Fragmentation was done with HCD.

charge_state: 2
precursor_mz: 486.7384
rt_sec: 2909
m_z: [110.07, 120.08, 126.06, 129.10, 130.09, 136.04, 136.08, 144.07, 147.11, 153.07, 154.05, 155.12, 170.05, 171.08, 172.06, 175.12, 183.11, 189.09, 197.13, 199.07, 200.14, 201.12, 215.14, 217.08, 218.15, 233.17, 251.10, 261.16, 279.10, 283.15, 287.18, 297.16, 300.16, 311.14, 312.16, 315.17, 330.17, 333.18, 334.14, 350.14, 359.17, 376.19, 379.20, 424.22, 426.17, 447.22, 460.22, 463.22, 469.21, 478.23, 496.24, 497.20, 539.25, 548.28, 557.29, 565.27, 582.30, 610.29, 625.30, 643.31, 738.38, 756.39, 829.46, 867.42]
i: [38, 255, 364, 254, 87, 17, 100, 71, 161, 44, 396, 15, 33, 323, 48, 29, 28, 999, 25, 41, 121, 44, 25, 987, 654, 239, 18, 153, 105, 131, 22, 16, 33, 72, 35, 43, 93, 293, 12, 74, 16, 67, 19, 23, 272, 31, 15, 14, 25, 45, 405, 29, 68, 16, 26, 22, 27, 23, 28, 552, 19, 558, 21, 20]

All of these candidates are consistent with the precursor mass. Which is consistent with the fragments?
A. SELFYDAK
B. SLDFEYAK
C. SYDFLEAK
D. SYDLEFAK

A

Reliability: 99%
Assigned peaks:
147.11	y1
218.15	y2
333.18	y3
496.24	y4
643.31	y5
756.39	y6
217.08	b2
330.17	b3
129.10	y1-H2O
130.09	y1-NH3
200.14	y2-H2O
201.12	y2-NH3
315.17	y3-H2O
625.30	y5-H2O
738.38	y6-H2O
867.42	y7-H2O
199.07	b2-H2O
312.16	b3-H2O
189.09	a2
478.23	prec-NH3++
233.17	LF-CO internal
251.10	YD-CO internal
261.16	LF internal
279.10	YD internal
283.15	FY-CO internal
311.14	FY internal
350.14	YDA internal
424.22	LFY internal
426.17	FYD internal
539.25	LFYD internal
120.08	imm F
136.08	imm Y